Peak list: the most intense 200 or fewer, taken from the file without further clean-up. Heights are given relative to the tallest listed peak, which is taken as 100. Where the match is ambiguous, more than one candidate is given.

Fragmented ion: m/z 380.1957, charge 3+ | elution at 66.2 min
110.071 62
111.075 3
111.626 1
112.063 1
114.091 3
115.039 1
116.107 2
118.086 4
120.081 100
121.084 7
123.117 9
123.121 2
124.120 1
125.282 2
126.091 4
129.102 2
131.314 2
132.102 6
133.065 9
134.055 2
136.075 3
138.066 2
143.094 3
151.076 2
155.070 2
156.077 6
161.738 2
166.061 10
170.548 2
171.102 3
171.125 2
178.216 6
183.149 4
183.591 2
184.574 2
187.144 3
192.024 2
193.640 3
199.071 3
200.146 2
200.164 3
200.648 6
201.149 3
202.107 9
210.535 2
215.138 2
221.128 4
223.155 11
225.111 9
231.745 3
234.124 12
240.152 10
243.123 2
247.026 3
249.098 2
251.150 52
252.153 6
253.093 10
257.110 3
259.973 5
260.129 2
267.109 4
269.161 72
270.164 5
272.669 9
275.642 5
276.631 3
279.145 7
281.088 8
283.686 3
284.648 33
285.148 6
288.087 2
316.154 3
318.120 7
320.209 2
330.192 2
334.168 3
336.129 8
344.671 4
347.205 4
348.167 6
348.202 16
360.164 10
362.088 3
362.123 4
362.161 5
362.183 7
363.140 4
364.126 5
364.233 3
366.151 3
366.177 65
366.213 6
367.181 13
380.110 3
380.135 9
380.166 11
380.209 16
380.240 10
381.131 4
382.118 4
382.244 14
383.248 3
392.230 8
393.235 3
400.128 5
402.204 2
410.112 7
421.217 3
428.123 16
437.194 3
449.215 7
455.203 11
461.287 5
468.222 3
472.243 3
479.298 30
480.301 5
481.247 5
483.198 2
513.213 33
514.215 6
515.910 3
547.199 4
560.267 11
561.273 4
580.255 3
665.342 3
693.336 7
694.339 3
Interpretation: IHDM(+15.99)FPLHL
How sure: 0.99
PTMs: oxidation on M4
Share of listed intensity explained: 55%
Bonds covered: 7 of 8
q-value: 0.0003
Protein's organism: Homo sapiens
Residues the ladder does not order: I1-H2
Peak labels:
120.081: imm(F)
269.161: y2
366.177: b3
110.071: imm(H)
251.150: b2
513.213: b4
479.298: y4
348.202: internal-PLH
382.244: y3
367.181: b3 M+1
223.155: a2
253.093: internal-HD
240.152: y4 2+
693.336: b6-CH4SO
121.084: imm(F) M+1
449.215: b4-CH4SO
132.102: y1
348.167: b3-H2O
514.215: b4 M+1
252.153: b2 M+1
480.301: y4 M+1
270.164: y2 M+1
400.128: internal-HDM(+15.99)
461.287: y4-H2O
547.199: internal-HDM(+15.99)F
694.339: b6-CH4SO M+1
111.075: imm(H) M+1
257.110: b4 2+
364.233: y3-H2O
114.091: y1-H2O
383.248: y3 M+1
183.591: b3 2+

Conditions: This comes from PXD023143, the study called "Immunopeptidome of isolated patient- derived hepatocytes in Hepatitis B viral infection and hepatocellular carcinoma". The sample was prepared from Homo sapiens. Sample conditions: extract: HLA-I bound peptides (immunoprecipitation). The peptides were measured without protease digestion. The fragmentation method was HCD, and the measurements were made on Orbitrap Fusion Lumos.